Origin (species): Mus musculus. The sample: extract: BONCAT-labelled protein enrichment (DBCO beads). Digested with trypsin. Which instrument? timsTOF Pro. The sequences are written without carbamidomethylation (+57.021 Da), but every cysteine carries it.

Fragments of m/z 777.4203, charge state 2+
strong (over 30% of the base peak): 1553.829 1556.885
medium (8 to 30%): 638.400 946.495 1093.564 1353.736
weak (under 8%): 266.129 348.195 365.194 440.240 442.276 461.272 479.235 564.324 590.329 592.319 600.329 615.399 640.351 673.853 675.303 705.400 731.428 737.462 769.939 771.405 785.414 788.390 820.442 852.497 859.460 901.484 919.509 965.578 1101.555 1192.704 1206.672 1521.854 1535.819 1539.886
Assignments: {"y5": 615.399, "y7": 859.460, "y8": 946.495, "y9": 1093.564, "y11": 1353.736, "b3": 348.195, "b4": 461.272, "b5-18": 590.329, "precursor": 1553.829}
Putative peptide: SLFLFSEDNVVRK
Confidence in the match: good
Calculated monoisotopic mass: 1552.8249 Da
Mass error: +0.7 ppm
Bond coverage: 6 of 12
Neutral mass: 1552.826 Da